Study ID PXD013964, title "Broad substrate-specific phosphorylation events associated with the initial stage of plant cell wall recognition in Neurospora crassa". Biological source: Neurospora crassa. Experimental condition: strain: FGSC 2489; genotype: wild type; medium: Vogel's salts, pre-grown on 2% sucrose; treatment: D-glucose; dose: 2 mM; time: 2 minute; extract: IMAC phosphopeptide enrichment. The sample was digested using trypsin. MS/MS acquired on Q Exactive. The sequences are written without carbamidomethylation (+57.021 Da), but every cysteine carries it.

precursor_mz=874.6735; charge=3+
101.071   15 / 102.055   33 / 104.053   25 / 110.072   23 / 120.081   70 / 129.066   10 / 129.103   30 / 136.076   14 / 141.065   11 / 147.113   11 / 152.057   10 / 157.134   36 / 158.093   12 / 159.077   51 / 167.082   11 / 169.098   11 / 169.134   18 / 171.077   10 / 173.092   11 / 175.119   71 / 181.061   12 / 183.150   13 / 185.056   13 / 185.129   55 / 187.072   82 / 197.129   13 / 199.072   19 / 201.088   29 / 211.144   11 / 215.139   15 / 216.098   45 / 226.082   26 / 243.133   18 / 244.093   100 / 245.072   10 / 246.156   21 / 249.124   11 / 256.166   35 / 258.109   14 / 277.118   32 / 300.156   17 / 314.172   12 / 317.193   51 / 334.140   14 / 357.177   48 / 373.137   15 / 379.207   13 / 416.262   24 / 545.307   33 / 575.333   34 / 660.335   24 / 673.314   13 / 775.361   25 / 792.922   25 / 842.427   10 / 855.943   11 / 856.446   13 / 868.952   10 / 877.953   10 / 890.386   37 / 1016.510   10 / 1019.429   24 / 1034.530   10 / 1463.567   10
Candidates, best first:
1. DAGEFELEGLMS(ph)DEEDDDEVAAR, probability 99%
Modified residues: phosphorylation on S12
Calculated monoisotopic mass: 2621.0000 Da
Error: -0.5 ppm
Intensity explained: 60%
Bond coverage: 12 of 22
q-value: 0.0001
Source protein: YTP1 (NCU07739, Q7S0V3)
Protein positions: 475-497
Protein's organism: Neurospora crassa
Precursor neutral mass: 2620.999 Da
Residues the ladder does not order: D1-A2, F5-E14
Fragment assignments: 244.093 [b3]; 187.072 [b2]; 175.119 [y1]; 120.081 [imm F]; 159.077 [a2]; 317.193 [y3]; 216.098 [a3]; 890.386 [y8]; 545.307 [y5]; 102.055 [imm E]; 277.118 [internal EF]; 226.082 [b3-H2O]; 775.361 [y7]; 104.053 [imm M]; 660.335 [y6]; 416.262 [y4]; 1019.429 [y9]; 246.156 [y2]; 243.133 [internal EL]; 300.156 [internal LEG]; 215.139 [internal EL-CO]; 373.137 [b4]; 101.071 [internal AG-CO]; 334.140 [internal GEF]; 258.109 [internal AGE]; 158.093 [y1-NH3]; 249.124 [internal EF-CO]; 129.066 [internal AG]; 1463.567 [y13-H3PO4]